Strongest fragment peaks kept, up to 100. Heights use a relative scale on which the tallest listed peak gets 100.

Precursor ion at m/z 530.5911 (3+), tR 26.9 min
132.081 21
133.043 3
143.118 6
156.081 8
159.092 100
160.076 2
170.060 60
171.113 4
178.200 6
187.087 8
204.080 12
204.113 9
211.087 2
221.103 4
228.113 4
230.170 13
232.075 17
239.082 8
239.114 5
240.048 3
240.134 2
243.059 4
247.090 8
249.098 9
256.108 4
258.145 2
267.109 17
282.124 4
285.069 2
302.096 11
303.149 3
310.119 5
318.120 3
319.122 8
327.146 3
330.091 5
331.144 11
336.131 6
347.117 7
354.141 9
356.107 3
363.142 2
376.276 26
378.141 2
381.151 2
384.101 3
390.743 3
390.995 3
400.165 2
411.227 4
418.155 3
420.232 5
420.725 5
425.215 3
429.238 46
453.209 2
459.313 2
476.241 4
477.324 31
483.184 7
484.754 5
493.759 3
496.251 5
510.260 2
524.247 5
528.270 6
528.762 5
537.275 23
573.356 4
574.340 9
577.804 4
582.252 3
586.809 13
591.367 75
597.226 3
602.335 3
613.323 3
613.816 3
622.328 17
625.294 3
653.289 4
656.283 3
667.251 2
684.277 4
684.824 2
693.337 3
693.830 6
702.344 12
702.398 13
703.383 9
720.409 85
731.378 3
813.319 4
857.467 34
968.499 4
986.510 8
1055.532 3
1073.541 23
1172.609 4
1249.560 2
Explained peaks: y1 +K(+229.16) = 376.276; y2 +T = 477.324; y3 +N = 591.367; y4 +E = 720.409; y5 +H = 857.467; y5^2 = 429.238; y6 +E = 986.510; y6^2 = 493.759; y7 +S = 1073.541; y7^2 = 537.275; y8 +V = 1172.609; y8^2 = 586.809; y9^2 +A = 622.328; y10^2 +C(+57.02) = 702.344; b2 +WC(+57.02) = 347.117; b3 +A = 418.155; y2-H2O = 459.313; y3-H2O = 573.356; y3-NH3 = 574.340; y4-H2O = 702.398; y4-NH3 = 703.383; y5-H2O^2 = 420.232; y5-NH3^2 = 420.725; y6-H2O = 968.499; y6-H2O^2 = 484.754; y7-H2O = 1055.532; y7-H2O^2 = 528.270; y7-NH3^2 = 528.762; y8-H2O^2 = 577.804; y9-H2O^2 = 613.323; y9-NH3^2 = 613.816; y10-H2O^2 = 693.337; y10-NH3^2 = 693.830; a2 = 319.122; internal AV-CO = 143.118; internal AV = 171.113; internal C(+57.02)A-CO = 204.080; internal C(+57.02)A = 232.075; internal EH-CO = 239.114; internal AVS-H2O = 240.134; internal EH-H2O = 249.098; internal AVS = 258.145; internal EH = 267.109; internal C(+57.02)AV = 331.144; internal SEH-H2O = 336.131; internal SEH = 354.141; internal HEN-H2O = 363.142; internal HEN = 381.151; internal VSEH = 453.209; internal SEHE = 483.184; imm. C(cam) = 133.043; imm. W = 159.092; intact tag = 230.170
Peptide: WC(+57.02)AVSEHENTK(+229.16) - 99%
Molecular formula: C65[13C]4H105N18[15N]O22S; Matched intensity: 74%; Bonds covered: 10 of 10; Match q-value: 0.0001; Order not fixed by the main ion series: none

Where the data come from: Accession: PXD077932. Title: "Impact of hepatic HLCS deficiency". The sample was obtained from Mus musculus. Conditions of this sample: run type: fraction series; material: liver; genotype: Hlcs floxed; time: 24 h fasted; tmt mix: eGFP-injected control and iCre-injected Hlcs liver knockout; fraction: 9. Proteolysis was carried out with trypsin. Peptides were fragmented with HCD and the spectra were recorded on Orbitrap Fusion Lumos.